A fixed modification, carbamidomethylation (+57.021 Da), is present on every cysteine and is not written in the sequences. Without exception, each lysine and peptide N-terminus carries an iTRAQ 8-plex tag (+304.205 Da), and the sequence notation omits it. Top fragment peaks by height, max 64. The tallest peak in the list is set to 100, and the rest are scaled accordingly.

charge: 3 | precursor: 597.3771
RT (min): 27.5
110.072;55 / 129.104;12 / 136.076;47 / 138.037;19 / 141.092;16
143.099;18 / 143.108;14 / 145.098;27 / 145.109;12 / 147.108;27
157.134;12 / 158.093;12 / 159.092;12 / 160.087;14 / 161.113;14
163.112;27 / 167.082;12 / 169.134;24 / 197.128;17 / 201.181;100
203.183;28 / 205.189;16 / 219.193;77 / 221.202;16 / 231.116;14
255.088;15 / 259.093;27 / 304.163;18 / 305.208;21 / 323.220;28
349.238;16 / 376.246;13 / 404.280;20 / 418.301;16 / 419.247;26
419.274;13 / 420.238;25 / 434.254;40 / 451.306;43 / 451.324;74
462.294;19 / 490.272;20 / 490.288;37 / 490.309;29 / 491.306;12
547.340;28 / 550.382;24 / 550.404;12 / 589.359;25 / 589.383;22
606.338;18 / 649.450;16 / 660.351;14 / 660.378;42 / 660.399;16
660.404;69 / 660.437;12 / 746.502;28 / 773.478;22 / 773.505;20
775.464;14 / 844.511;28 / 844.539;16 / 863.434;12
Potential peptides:
- NAVALALSPVVK | 0.90
Mods: only the fixed ones
Molecular formula: C68[13C]14H144N20[15N]2O21
Theoretical neutral mass: 1789.1287 Da
Matched intensity: 16%
Cleavages seen: 9 of 11
Residues the ladder does not order: L7-S8, V11-K12
Fragment assignments:
| m/z | ion |
|---|---|
| 490.29 | b2 |
| 746.50 | y4 |
| 844.51 | b6 |
| 419.25 | b1 |
| 589.36 | b3 |
| 550.38 | y2 |
| 773.48 | b5 |
| 305.21 | whole tag |
| 462.29 | a2 |
| 649.45 | y3 |
| 660.40 | b4 |

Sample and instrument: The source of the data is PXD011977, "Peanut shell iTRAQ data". The sample was obtained from Arachis hypogaea. Sample conditions: run type: fraction series; material: shell; extract: high-pH reversed-phase peptide fraction; itraq channels: mixed treatment conditions. The digest was prepared with trypsin. The mass spectrometer used for acquisition was TripleTOF 5600.